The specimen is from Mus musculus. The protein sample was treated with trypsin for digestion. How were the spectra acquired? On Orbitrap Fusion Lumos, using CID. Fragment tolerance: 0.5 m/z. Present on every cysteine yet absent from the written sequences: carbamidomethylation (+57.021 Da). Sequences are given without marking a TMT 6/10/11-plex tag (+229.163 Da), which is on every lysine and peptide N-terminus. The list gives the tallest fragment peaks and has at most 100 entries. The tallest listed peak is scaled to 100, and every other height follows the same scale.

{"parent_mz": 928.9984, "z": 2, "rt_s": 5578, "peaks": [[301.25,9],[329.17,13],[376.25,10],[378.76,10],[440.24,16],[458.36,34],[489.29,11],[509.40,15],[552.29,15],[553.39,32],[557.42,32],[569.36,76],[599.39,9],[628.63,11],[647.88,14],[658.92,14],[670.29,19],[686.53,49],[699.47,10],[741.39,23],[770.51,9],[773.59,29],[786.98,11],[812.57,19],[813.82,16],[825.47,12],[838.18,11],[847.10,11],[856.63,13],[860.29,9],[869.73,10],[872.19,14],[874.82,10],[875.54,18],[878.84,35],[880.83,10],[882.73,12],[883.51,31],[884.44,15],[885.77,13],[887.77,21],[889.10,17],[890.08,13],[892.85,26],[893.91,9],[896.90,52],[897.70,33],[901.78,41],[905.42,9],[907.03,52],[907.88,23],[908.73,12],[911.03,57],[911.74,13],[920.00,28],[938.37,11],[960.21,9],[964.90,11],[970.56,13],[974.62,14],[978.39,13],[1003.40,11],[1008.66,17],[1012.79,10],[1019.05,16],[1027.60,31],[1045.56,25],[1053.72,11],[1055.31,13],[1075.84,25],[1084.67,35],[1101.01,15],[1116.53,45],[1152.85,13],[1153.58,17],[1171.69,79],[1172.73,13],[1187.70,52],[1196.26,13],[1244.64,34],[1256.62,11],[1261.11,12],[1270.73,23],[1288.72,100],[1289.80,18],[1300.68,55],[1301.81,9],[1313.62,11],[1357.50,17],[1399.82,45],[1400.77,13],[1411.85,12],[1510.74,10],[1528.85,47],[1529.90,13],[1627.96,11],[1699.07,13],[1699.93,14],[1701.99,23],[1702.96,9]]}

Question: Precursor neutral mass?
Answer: 1855.982 Da, obtained as 2 × (m/z − 1.00728).

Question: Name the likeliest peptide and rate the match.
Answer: VEVESGGSAAATPPLSR (confident, 99%)

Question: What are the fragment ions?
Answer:
569.36 → y5
741.39 → y7
812.57 → y8
883.51 → y9
970.56 → y10
1027.60 → y11
1084.67 → y12
1171.69 → y13
1300.68 → y14
1399.82 → y15
1528.85 → y16
329.17 → b1
458.36 → b2
557.42 → b3
686.53 → b4
773.59 → b5
974.62 → b8
1045.56 → b9
1116.53 → b10
1187.70 → b11
1288.72 → b12
1270.73 → b12-H2O
301.25 → a1
920.00 → parent-H2O^2+
884.44 → y9 isotope
1172.73 → y13 isotope
1289.80 → b12 isotope
1301.81 → y14 isotope
1400.77 → y15 isotope
1529.90 → y16 isotope

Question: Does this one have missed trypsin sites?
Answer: None present.

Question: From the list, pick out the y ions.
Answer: y5, y7, y8, y9, y10, y11, y12, y13, y14, y15 and y16.

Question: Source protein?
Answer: TSC22 domain family protein 4 (Tsc22d4, Q9EQN3), residues 212 to 228.

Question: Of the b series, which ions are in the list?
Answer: b1, b2, b3, b4, b5, b8, b9, b10, b11 and b12.